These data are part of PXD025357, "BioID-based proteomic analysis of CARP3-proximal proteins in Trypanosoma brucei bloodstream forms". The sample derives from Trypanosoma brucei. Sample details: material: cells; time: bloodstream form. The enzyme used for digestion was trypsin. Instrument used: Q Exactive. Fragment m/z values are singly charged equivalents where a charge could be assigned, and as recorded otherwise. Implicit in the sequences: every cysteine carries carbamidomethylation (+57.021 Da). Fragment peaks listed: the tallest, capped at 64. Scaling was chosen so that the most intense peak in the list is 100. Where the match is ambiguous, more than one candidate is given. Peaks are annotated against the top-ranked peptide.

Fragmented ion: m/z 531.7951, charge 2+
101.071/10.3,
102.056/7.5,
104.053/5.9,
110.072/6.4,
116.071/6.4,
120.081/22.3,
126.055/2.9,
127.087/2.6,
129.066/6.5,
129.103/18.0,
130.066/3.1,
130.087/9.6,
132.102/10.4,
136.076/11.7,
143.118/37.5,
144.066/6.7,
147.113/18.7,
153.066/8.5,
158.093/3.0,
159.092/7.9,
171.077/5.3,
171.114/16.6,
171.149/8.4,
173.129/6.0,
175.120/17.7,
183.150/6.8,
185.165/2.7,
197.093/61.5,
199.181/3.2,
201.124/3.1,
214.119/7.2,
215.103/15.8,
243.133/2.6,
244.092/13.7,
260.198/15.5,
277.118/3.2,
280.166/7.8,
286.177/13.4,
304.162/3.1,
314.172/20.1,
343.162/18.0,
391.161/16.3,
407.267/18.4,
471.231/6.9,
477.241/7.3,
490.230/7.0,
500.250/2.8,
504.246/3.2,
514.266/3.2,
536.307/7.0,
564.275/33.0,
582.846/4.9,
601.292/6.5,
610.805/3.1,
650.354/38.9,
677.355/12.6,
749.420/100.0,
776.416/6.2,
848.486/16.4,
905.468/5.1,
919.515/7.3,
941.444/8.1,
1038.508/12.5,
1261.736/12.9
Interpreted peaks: [(147.113, "y1 +K"), (260.198, "y2 +L"), (407.267, "y3 +F"), (536.307, "y4 +E"), (650.354, "y5 +N"), (749.420, "y6 +V"), (848.486, "y7 +V"), (144.066, "b1 +(+42.01)-T"), (215.103, "b2 +A"), (314.172, "b3 +V"), (129.103, "y1-H2O"), (130.087, "y1-NH3"), (197.093, "b2-H2O"), (116.071, "a1"), (286.177, "a3"), (143.118, "AV-CO internal"), (171.114, "AV internal"), (214.119, "VN internal"), (244.092, "NE internal"), (277.118, "EF internal"), (343.162, "VNE internal"), (391.161, "NEF internal"), (490.230, "VNEF internal"), (504.246, "NEFL internal"), (102.056, "immonium E"), (120.081, "immonium F")]
Matches:
- (+42.01)-TAVVNEFLK: confident
Precursor error: -0.1 ppm
Explained intensity: 65%
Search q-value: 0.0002
From protein: Acidocalcisomal exopolyphosphatase, putative (Tb09.160.1950, Q38FJ8)